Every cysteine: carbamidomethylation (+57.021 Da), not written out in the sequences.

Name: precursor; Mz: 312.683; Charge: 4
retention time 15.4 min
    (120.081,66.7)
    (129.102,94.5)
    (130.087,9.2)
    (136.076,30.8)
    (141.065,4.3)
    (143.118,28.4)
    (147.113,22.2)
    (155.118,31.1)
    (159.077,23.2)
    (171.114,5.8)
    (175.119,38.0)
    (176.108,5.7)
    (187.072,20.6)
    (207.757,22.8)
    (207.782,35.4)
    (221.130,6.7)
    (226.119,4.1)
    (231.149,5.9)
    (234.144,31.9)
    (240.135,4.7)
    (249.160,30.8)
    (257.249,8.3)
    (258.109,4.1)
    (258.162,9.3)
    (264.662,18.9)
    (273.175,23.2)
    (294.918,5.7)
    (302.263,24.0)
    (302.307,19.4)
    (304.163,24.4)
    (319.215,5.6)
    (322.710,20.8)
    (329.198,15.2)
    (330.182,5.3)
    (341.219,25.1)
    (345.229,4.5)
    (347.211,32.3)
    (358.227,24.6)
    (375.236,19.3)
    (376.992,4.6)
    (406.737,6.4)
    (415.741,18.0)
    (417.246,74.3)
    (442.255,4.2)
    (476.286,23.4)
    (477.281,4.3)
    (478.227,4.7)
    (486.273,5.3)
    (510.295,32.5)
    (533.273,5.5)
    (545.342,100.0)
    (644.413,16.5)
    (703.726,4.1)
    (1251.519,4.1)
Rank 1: KFAADAVKLER
Confidence in the match: 0.99
Other candidates: none in contention
Modifications: none
Chemical formula: C56H94N16O16
Share of listed intensity explained: 53%
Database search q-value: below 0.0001
Organism: Homo sapiens
Observed mass: 1246.703 Da
Ion assignments:
    (120.081,66.7) = imm F
    (129.102,94.5) = ?
    (130.087,9.2) = ?
    (136.076,30.8) = ?
    (141.065,4.3) = ?
    (143.118,28.4) = AV-CO internal
    (147.113,22.2) = ?
    (155.118,31.1) = ?
    (159.077,23.2) = AD-CO internal
    (171.114,5.8) = AV internal
    (175.119,38.0) = y1
    (176.108,5.7) = ?
    (187.072,20.6) = AD internal
    (207.757,22.8) = ?
    (207.782,35.4) = ?
    (221.130,6.7) = ?
    (226.119,4.1) = ?
    (231.149,5.9) = ?
    (234.144,31.9) = ?
    (240.135,4.7) = ?
    (249.160,30.8) = ?
    (257.249,8.3) = ?
    (258.109,4.1) = AAD internal
    (258.162,9.3) = b2-H2O
    (264.662,18.9) = y4-NH3++
    (273.175,23.2) = y4++
    (294.918,5.7) = ?
    (302.263,24.0) = ?
    (302.307,19.4) = ?
    (304.163,24.4) = y2
    (319.215,5.6) = a3
    (322.710,20.8) = y5++
    (329.198,15.2) = b3-H2O
    (330.182,5.3) = b3-NH3
    (341.219,25.1) = ?
    (345.229,4.5) = ?
    (347.211,32.3) = b3
    (358.227,24.6) = y6++
    (375.236,19.3) = ?
    (376.992,4.6) = ?
    (406.737,6.4) = y7-H2O++
    (415.741,18.0) = y7++
    (417.246,74.3) = y3
    (442.255,4.2) = y8-H2O++
    (476.286,23.4) = ?
    (477.281,4.3) = ?
    (478.227,4.7) = ?
    (486.273,5.3) = ?
    (510.295,32.5) = ?
    (533.273,5.5) = b5
    (545.342,100.0) = y4
    (644.413,16.5) = y5
    (703.726,4.1) = ?
    (1251.519,4.1) = ?

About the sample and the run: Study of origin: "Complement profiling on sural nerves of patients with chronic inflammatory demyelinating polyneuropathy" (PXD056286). Sample source (organism): Homo sapiens. The sample: material: sural nerve. Protease for the digest: trypsin. Instrument used: Q Exactive HF. Fragmentation used: HCD.